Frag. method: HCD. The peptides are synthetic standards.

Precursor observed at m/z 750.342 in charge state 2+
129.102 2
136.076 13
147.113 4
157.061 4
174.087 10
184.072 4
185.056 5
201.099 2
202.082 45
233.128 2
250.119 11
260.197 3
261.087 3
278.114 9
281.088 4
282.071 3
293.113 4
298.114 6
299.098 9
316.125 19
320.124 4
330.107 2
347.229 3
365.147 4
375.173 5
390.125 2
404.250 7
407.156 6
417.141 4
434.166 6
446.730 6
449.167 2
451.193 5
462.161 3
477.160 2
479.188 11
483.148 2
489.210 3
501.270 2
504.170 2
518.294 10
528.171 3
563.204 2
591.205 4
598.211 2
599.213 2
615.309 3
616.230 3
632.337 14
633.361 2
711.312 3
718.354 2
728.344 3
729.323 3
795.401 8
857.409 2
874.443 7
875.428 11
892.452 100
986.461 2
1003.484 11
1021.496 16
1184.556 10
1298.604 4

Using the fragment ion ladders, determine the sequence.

The precursor has m/z 750.342 and charge 2+, which gives a neutral mass of 1498.669 Da.

y series from the C-terminal end, starting value H2O + H+ (19.018):
y1 147.113: +128.095 = K
y2 260.197: +113.084 = L/I
y3 347.229: +87.032 = S
y4 404.250: +57.021 = G
y5 518.294: +114.044 = N
y6 632.337: +114.043 = N
y7 795.401: +163.064 = Y
y8 892.452: +97.051 = P
y9 1021.496: +129.044 = E
y10 1184.556: +163.060 = Y
y11 1298.604: +114.048 = N
Remainder from the last y ion to MH+: 201.07 = perhaps N + S (order unknown)

b ladder (N-terminus first), start = proton (1.007):
b2 202.082: +201.075 = perhaps N + S (order unknown)
b3 316.125: +114.043 = N
b4 479.188: +163.063 = Y

Putting the steps together: [201.075 Da]NYEPYNNGSLK. This is not a full sequence. Mass does not tell L from I, so L stands for either.

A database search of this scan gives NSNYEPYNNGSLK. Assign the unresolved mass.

201.075 Da is NS, whose residues add up to 201.075.
Calculated mass 1498.669 Da; observed 1498.669 Da.

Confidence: firm
Peaks accounted for:
129.102: y1-18
136.076: Y immonium
147.113: y1
174.087: a2
184.072: b2-18
185.056: b2-17
202.082: b2
250.119: int NY-28
260.197: y2
278.114: int NY
293.113: int YE
298.114: b3-18
299.098: b3-17
316.125: b3
347.229: y3
365.147: int SNY
404.250: y4
407.156: int NYE
446.730: y8^2+
451.193: a4
462.161: b4-17
479.188: b4
489.210: int PYNN
501.270: y5-17
518.294: y5
591.205: b5-17
615.309: y6-17
632.337: y6
795.401: y7
874.443: y8-18
875.428: y8-17
892.452: y8
1003.484: y9-18
1021.496: y9
1184.556: y10
1298.604: y11